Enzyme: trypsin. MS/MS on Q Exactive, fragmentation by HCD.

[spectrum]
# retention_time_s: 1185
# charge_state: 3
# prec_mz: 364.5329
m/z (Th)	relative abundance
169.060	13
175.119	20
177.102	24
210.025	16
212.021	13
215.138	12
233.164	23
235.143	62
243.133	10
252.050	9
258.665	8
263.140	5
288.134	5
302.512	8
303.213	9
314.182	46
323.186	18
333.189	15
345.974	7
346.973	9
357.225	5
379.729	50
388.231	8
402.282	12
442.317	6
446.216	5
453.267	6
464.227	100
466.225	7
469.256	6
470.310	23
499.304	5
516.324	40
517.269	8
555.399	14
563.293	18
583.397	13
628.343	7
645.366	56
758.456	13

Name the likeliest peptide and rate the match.
* EGFIENVRK (confidence 99%)

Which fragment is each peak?
169.06 b2-H2O | 258.67 y4²⁺ | 302.51 y7³⁺ | 303.21 y2 | 314.18 y5-H2O²⁺ | 323.19 y5²⁺ | 379.73 y6²⁺ | 402.28 y3 | 453.27 y7²⁺ | 516.32 y4 | 628.34 y5-NH3 | 645.37 y5 | 758.46 y6